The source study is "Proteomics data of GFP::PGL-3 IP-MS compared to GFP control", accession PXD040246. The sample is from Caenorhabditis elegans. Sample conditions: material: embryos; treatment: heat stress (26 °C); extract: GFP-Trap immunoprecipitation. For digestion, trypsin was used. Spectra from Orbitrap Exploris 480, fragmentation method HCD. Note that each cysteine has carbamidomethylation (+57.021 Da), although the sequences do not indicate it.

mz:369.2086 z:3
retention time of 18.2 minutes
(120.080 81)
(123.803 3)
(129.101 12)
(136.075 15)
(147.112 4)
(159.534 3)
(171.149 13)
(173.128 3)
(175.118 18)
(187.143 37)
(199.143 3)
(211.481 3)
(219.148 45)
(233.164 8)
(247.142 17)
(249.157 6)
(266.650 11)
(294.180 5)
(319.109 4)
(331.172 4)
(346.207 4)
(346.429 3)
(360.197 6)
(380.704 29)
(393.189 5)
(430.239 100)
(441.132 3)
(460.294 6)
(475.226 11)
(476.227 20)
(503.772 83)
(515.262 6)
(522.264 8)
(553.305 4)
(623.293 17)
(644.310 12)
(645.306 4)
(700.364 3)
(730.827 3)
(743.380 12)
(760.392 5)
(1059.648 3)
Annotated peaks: 175.12 -> y1+ +R, 266.65 -> y4++ +SNR, 331.17 -> y5++ +E, 380.70 -> y6++ +V, 430.24 -> y7++ +V, 503.77 -> y8++ +F, 247.14 -> b2+ +VF, 346.21 -> b3+ +V, 515.26 -> y4-NH3+, 644.31 -> y5-NH3+, 743.38 -> y6-NH3+, 219.15 -> a2+, 553.31 -> p++, 171.15 -> internal-VV-CO, 199.14 -> internal-VV, 120.08 -> imm(F)
Candidates:
1. VFVVESNRR (99%)
PTMs: none; Elemental formula: C48H80N16O14; Monoisotopic mass: 1104.6040 Da; Precursor mass error: -0.0 ppm; Intensity explained: 69%; Bonds covered: 6 of 8; Organism: Caenorhabditis elegans; Measured neutral mass: 1104.604 Da; Order not shown by the fragments: S6-R8